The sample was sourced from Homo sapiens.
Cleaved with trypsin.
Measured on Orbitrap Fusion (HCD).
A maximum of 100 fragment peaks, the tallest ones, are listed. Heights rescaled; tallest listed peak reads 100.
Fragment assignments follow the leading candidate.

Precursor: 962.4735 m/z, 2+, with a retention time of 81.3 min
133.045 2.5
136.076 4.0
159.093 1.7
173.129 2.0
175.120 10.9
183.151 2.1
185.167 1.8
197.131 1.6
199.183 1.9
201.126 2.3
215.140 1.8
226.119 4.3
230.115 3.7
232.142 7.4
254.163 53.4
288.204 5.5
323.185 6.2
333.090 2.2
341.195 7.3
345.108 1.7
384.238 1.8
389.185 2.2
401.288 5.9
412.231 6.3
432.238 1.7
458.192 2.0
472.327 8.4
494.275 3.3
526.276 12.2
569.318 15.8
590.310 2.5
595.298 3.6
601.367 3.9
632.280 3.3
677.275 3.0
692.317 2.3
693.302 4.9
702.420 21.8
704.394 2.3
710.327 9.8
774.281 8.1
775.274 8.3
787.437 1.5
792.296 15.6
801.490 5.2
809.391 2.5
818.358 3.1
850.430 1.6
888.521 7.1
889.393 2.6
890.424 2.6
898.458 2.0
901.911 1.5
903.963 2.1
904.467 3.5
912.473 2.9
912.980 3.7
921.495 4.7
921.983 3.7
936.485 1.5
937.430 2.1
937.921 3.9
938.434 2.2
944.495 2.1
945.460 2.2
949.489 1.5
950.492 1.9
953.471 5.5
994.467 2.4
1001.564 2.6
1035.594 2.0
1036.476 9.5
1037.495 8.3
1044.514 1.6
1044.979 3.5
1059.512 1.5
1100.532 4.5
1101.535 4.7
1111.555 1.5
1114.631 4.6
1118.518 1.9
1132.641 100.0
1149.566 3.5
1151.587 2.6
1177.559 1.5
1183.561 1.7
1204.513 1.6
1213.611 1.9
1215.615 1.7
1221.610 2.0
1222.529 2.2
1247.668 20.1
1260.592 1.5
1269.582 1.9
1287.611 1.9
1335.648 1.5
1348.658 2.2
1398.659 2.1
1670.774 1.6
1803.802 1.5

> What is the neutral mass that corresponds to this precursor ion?
The expression (m/z − 1.00728) × 2 evaluates to 1922.932 Da.

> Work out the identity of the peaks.
| m/z | ion |
|---|---|
| 175.120 | y(1) +R |
| 288.204 | y(2) +I |
| 401.288 | y(3) +L |
| 472.327 | y(4) +A |
| 601.367 | y(5) +E |
| 702.420 | y(6) +T |
| 801.490 | y(7) +V |
| 888.521 | y(8) +S |
| 1035.594 | y(9) +F |
| 1132.641 | y(10) +P |
| 1247.668 | y(11) +D |
| 1398.659 | y(12) +C(+47.98) |
| 1670.774 | y(15) +SAN |
| 254.163 | b(2) +RP |
| 341.195 | b(3) +S |
| 412.231 | b(4) +A |
| 526.276 | b(5) +N |
| 677.275 | b(6) +C(+47.98) |
| 792.296 | b(7) +D |
| 1222.529 | b(11) |
| 1114.631 | y(10)-H2O |
| 323.185 | b(3)-H2O |
| 774.281 | b(7)-H2O |
| 775.274 | b(7)-NH3 |
| 1204.513 | b(11)-H2O |
| 384.238 | a(4) |
| 953.471 | p-H2O 2+ |
| 173.129 | int(VT-CO) |
| 201.126 | int(VT) |

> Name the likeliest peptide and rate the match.
RPSANC(+47.98)DPFSVTEALIR
Assignment confidence: fairly confident
Other possibilities: -

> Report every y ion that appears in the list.
y1, y2, y3, y4, y5, y6, y7, y8, y9, y10, y11, y12 and y15.

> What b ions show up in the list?
b2, b3, b4, b5, b6, b7 and b11.

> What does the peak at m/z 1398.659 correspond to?
At m/z 1398.659 the ion is y(12), which denotes the last 12 residues (CDPFSVTEALIR), charge 1+.